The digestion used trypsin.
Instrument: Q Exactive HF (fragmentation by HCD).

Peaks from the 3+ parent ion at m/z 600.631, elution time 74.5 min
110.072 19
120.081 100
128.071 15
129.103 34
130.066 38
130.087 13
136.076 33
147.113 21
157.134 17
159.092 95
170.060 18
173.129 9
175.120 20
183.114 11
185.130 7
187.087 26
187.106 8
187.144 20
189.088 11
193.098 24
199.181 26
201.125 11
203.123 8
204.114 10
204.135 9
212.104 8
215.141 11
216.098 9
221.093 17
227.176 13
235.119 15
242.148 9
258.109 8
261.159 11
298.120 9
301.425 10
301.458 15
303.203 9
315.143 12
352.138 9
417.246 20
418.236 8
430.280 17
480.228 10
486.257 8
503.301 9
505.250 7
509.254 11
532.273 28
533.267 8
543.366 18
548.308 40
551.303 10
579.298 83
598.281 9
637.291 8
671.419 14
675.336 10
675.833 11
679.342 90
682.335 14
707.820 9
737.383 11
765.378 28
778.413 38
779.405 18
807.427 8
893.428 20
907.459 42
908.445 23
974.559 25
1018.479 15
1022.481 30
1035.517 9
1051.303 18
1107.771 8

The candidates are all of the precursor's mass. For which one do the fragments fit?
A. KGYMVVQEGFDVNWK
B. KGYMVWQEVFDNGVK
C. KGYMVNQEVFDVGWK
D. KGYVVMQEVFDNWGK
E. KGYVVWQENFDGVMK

KGYMVWQEVFDNGVK (B). Totals of matched b and y ions: 3 for A, 13 for B, 3 for C, 2 for D and 1 for E.

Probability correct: 99%
Assignments: immonium F 120.08, y1-H2O 129.10, y1-NH3 130.09, immonium Y 136.08, y1 147.11, immonium W 159.09, internal-GY-CO 193.10, internal-GY 221.09, internal-QE 258.11, y3 303.20, internal-WQ 315.14, y4 417.25, b4 480.23, y9-H2O++ 509.25, y5 532.27, a5 551.30, b5 579.30, y6 679.34, a6 737.38, b6 765.38, y7 778.41, b7 893.43, y8 907.46, y9-NH3 1018.48, b8 1022.48, y9 1035.52